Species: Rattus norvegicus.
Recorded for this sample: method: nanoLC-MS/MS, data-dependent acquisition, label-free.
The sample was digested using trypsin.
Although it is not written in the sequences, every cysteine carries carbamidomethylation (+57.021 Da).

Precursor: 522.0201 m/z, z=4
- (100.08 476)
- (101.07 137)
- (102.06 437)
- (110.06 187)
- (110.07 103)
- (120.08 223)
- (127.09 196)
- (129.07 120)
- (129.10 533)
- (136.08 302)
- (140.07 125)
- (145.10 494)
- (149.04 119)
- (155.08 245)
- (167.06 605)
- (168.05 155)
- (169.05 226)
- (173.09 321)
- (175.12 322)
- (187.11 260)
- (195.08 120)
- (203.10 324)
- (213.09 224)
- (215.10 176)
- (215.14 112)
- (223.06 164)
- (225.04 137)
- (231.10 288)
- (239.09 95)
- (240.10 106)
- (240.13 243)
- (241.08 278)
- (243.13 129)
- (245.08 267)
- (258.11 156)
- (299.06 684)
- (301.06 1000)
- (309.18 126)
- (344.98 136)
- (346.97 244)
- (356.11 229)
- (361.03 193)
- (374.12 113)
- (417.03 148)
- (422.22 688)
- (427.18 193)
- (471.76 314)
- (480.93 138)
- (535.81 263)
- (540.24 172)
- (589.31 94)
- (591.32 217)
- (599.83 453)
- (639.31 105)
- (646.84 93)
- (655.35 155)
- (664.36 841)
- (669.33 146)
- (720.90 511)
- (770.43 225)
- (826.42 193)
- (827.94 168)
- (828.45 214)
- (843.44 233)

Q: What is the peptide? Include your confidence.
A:
1. ATEEDVLEQKVPEATNRR	0.99

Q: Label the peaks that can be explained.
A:
imm. Q	101.07
imm. E	102.06
a2	145.10
b2-H2O	155.08
b2	173.09
y1	175.12
y5(2+)	309.18
internal EED-H2O	356.11
internal EED	374.12
y7(2+)	422.22
y8(2+)	471.76
y12(3+)	480.93
y9(2+)	535.81
y10-NH3(2+)	591.32
y10(2+)	599.83
y11-H2O(2+)	655.35
y11(2+)	664.36
internal PEATNR	669.33
y12(2+)	720.90
y13(2+)	770.43
y7-NH3	826.42
y14(2+)	827.94
y14(2+) 13C	828.45
y7	843.44